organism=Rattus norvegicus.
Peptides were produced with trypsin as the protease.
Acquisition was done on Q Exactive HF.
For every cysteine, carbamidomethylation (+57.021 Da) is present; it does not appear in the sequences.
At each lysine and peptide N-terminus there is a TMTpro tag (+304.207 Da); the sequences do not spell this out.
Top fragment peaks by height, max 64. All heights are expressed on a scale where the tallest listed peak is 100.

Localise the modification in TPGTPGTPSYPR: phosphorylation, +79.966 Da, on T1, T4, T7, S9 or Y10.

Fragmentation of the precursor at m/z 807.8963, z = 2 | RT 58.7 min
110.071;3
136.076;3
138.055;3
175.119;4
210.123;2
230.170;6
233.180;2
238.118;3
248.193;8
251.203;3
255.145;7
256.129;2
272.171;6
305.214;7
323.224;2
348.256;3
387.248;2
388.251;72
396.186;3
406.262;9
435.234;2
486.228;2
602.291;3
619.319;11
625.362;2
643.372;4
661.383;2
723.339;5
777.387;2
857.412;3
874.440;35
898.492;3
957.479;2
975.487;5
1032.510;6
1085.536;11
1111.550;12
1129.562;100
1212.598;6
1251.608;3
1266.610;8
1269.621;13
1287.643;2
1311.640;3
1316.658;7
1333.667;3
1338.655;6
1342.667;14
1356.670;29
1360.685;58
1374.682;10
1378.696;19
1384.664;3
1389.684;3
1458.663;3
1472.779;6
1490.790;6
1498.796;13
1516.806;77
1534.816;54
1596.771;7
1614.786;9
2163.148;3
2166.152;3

Localization to T1 is in line with y9 at 975.487, y10 at 1032.510 and y11 at 1129.562; localization to T4 is not. y8 at 874.440, y10 at 1032.510 and y11 at 1129.562 will fit T1 but will not fit T7. A modification at T1 accounts for y5 at 619.319, y8 at 874.440 and y11 at 1129.562, whereas one at S9 does not. It is on T1, making the peptide T[+79.9663]PGTPGTPSYPR.

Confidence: very high, 99%
Peak labels: 136.076 (imm. Y), 175.119 (y1), 238.118 (int PGT-H2O), 255.145 (y2-NH3), 256.129 (int PGT), 272.171 (y2), 305.214 (tag ion), 435.234 (y3), 486.228 (b1), 602.291 (y5-NH3), 619.319 (y5), 643.372 (b4-H3PO4), 723.339 (b4-H2O), 777.387 (y7), 857.412 (y8-NH3), 874.440 (y8), 898.492 (b7-H3PO4), 957.479 (y9-H2O), 975.487 (y9), 1032.510 (y10), 1111.550 (y11-H2O), 1129.562 (y11), 1614.786 (precursor)